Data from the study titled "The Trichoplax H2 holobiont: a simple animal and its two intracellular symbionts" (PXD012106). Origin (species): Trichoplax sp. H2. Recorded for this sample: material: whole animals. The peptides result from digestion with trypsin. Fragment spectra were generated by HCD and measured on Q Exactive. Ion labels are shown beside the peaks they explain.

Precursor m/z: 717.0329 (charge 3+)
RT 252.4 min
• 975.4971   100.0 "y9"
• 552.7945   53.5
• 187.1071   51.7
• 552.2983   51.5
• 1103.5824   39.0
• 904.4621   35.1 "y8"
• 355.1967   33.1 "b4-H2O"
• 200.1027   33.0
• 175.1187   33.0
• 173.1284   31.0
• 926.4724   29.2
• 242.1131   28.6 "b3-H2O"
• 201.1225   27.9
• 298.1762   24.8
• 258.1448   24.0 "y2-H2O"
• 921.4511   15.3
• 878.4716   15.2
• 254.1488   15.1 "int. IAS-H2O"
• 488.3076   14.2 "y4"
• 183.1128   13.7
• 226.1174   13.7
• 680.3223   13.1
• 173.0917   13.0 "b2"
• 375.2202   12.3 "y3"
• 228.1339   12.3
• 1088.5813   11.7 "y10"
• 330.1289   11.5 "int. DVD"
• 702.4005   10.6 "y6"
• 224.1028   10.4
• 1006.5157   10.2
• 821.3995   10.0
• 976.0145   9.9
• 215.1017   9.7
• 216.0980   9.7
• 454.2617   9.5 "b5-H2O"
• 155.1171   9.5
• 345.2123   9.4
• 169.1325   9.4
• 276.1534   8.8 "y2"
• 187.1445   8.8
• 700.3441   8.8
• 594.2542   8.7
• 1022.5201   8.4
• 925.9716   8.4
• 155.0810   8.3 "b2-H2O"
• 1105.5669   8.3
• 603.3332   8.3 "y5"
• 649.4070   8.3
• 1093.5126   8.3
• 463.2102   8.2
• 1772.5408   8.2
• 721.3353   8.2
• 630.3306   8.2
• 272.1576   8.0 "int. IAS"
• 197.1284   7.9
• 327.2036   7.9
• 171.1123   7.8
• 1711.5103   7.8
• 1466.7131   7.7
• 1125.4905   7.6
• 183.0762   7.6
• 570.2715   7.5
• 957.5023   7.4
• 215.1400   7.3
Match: ATSIVSTEGNTIASDVDLVEK
Assignment confidence: 90%
Modified residues: none
Calculated monoisotopic mass: 2148.0798 Da
Precursor mass error: -1.3 ppm
Share of listed intensity explained: 33%
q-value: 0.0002
Protein match: Dolichyl-diphosphooligosaccharide--protein glycosyltransferase subunit 2 (TRIADDRAFT_64329, B3SAA0)
Protein positions: 304-324
Neutral mass: 2148.077 Da
Residues whose order the peaks leave open: A1-T2, S3-T11, S14-D15, E20-K21